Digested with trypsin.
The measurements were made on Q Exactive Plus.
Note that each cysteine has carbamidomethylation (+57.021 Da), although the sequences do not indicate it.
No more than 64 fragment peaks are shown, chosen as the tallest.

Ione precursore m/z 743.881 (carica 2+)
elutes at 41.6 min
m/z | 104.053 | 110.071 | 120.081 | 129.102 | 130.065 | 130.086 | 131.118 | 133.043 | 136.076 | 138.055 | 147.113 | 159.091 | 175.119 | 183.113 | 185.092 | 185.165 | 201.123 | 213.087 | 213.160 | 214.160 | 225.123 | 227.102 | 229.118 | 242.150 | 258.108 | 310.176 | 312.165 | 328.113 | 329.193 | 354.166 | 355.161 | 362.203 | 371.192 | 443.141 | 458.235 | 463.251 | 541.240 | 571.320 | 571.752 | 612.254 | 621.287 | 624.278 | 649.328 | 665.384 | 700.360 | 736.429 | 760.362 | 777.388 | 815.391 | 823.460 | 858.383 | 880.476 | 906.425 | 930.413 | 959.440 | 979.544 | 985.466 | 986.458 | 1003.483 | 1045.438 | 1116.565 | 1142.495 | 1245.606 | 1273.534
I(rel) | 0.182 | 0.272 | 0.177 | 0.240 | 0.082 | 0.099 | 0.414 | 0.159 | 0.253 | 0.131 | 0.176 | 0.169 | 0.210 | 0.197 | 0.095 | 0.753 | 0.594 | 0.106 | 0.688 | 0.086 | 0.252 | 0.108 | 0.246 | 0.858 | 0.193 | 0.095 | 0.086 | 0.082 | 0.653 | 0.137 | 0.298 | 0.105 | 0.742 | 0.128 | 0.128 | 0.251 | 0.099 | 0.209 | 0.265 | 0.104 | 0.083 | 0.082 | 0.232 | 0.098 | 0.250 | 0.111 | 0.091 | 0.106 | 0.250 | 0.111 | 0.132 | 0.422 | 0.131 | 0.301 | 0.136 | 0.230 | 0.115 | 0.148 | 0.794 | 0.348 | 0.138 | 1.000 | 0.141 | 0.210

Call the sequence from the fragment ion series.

The precursor's neutral mass is 1485.747 Da, given m/z 743.881 and charge 2+.

Take water plus a proton (19.018) as the start and read the y series from the C-terminus:
y1 147.113: +128.095 = K
y3 362.203: +215.090 = a mass that would fit N + T, or Q + S
y4 463.251: +101.048 = T
y5 649.328: +186.077 = W
y6 777.388: +128.060 = Q
y7 906.425: +129.037 = E
y8 1003.483: +97.058 = P
y9 1116.565: +113.082 = L/I
y10 1245.606: +129.041 = E
From the final y ion to the full peptide (MH+): 241.15 = a mass that would fit L/I + Q

Start at 1.007 (a proton) and follow the b series from the N-terminus:
b2 242.150: +241.143 = a mass that would fit L/I + Q
b3 371.192: +129.042 = E

That gives [241.143]ELPEQWT[215.090]K; these steps do not settle the rest. L is written for L/I.

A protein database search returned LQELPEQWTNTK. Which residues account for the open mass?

LQ weighs 241.143, for the gap of 241.143.
NT weighs 215.091, for the gap of 215.090.
Peptide mass: 1485.746 Da (calculated).

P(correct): 99%
Marked peaks: 129.102 [y1-H2O], 130.086 [y1-NH3], 147.113 [y1], 159.091 [imm. W], 225.123 [b2-NH3], 242.150 [b2], 354.166 [b3-NH3], 355.161 [int PEQ], 362.203 [y3], 371.192 [b3], 463.251 [y4], 541.240 [int PEQW], 649.328 [y5], 760.362 [y6-NH3], 777.388 [y6], 906.425 [y7], 985.466 [y8-H2O], 986.458 [y8-NH3], 1003.483 [y8], 1116.565 [y9], 1245.606 [y10]
Likely interfering peptide: IVMPDDDELEPGR (2+), giving 175.119 [y1], 213.160 [b2], 329.193 [y3], 458.235 [y4], 571.320 [y5], 700.360 [y6], 815.391 [y7], 930.413 [y8], 1045.438 [y9], 1142.495 [y10], 1273.534 [y11]